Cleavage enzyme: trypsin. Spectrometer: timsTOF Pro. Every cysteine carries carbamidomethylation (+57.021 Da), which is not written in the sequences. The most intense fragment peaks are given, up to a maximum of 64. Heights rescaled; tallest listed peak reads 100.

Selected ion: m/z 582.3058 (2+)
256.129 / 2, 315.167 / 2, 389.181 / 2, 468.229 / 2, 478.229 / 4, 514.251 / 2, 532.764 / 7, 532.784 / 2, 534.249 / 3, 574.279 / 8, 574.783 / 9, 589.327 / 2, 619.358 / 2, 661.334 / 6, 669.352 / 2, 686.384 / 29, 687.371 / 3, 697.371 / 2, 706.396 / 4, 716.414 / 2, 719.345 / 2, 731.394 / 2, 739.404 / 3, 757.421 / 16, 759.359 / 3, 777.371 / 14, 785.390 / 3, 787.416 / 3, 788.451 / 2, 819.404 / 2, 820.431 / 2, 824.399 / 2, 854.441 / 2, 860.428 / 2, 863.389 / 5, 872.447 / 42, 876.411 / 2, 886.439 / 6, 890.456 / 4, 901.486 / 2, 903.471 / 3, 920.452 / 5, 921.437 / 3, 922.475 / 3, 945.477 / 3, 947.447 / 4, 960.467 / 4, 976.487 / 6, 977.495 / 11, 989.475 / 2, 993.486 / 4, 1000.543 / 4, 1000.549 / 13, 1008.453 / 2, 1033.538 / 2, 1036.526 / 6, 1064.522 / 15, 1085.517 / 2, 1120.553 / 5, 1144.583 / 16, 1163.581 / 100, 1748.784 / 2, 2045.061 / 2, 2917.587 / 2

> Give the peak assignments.
y5 at 589.33, y6 +P at 686.38, y7 +A at 757.42, y8 +D at 872.45, y9 +K at 1000.54, b4 at 478.23, b8 at 876.41, y6-NH3 at 669.35, y7-H2O at 739.40, y8-H2O at 854.44, b3-H2O at 389.18, int. KDA at 315.17

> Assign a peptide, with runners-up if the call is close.
YKDAPTEAIR, 99%

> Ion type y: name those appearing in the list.
y5, y6, y7, y8 and y9.

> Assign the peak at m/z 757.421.
m/z: 757.421 | Ion: y7 | Description: the last 7 residues (APTEAIR), charge 1+

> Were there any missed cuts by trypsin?
1 left uncut: after K2.